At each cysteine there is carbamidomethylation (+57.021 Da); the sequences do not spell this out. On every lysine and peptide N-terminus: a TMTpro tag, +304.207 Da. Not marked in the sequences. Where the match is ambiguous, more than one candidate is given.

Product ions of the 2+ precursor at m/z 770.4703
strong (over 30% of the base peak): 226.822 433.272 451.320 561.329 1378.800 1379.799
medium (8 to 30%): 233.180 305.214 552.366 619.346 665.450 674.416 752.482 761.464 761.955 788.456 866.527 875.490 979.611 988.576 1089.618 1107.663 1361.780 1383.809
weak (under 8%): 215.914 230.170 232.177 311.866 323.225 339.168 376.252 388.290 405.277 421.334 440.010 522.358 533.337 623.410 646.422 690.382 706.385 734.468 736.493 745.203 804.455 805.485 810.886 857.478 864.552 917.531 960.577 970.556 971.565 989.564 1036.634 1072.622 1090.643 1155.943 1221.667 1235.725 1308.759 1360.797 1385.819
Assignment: QQLNSLTK
Certainty: almost certain, 99%
PTMs: only the fixed ones
Calculated monoisotopic mass: 1538.9277 Da
Intensity explained: 49%
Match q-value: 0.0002
Neutral mass: 1538.926 Da
Order not shown by the fragments: none
What each peak is:
451.32: y(1)+
552.37: y(2)+
665.45: y(3)+
752.48: y(4)+
866.53: y(5)+
979.61: y(6)+
1107.66: y(7)+
433.27: b(1)+
561.33: b(2)+
674.42: b(3)+
788.46: b(4)+
875.49: b(5)+
988.58: b(6)+
1089.62: b(7)+
734.47: y(4)-H2O+
1090.64: y(7)-NH3+
857.48: b(5)-H2O+
970.56: b(6)-H2O+
405.28: a(1)+
533.34: a(2)+
646.42: a(3)+
960.58: a(6)+
761.46: parent-H2O++
761.96: parent-NH3++
305.21: cleaved tag
971.57: b(6)-H2O+ M+1

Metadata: Cleavage enzyme: trypsin. The spectra were recorded on Orbitrap Fusion Lumos.